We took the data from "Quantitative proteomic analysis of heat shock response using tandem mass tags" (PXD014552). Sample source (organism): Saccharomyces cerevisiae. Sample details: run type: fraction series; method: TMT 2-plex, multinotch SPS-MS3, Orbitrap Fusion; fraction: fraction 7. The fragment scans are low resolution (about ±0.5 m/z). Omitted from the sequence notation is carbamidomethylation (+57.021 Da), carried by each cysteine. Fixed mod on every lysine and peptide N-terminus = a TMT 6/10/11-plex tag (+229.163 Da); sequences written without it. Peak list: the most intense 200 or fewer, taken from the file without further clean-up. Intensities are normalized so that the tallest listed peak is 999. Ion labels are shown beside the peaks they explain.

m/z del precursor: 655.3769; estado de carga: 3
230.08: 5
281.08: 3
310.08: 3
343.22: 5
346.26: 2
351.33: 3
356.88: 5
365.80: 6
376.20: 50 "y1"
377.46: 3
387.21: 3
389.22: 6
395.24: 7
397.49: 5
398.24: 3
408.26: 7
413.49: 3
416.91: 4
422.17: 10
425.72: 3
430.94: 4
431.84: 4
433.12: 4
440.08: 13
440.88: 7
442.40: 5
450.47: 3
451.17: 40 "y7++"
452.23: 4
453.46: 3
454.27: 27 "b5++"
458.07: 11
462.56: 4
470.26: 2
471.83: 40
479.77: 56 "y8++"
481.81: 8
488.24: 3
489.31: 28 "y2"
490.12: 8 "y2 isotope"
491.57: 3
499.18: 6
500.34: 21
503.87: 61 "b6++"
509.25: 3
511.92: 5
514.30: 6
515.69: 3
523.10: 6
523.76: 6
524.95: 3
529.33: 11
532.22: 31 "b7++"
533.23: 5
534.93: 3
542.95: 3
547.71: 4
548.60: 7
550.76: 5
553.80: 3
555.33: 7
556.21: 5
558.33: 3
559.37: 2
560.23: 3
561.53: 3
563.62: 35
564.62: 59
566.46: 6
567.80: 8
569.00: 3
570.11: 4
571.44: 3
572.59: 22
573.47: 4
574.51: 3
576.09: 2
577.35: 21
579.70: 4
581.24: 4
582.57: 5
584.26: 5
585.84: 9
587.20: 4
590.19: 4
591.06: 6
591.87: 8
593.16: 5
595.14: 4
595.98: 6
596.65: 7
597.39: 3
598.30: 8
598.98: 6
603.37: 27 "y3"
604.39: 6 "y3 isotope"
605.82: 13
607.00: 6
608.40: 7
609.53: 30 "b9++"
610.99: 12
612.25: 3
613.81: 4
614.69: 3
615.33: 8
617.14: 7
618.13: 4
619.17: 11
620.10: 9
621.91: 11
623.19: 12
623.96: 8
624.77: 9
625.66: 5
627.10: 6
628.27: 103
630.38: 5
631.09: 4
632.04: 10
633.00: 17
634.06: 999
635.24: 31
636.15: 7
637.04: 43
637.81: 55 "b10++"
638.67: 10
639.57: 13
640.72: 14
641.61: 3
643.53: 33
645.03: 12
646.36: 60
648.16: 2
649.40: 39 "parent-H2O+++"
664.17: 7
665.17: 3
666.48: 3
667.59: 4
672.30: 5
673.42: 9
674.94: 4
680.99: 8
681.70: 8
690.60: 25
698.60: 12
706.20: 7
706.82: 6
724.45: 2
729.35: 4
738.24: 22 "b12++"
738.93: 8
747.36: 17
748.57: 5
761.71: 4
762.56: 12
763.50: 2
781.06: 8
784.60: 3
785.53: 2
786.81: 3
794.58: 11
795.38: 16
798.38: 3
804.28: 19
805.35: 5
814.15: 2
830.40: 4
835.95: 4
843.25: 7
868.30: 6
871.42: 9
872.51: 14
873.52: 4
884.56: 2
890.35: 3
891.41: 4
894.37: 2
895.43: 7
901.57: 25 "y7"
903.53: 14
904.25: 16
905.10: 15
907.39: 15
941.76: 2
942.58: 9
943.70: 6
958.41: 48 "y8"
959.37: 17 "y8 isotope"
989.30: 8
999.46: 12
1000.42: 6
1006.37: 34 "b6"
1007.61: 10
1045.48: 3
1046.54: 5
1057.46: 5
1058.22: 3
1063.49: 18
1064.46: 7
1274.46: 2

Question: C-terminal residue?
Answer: Lysine, symbol K.

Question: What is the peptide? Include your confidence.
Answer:
1. RFNM[Oxidation]IVGPGGSNIK [confident]

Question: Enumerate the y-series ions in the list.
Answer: y1, y2, y3, y7 and y8.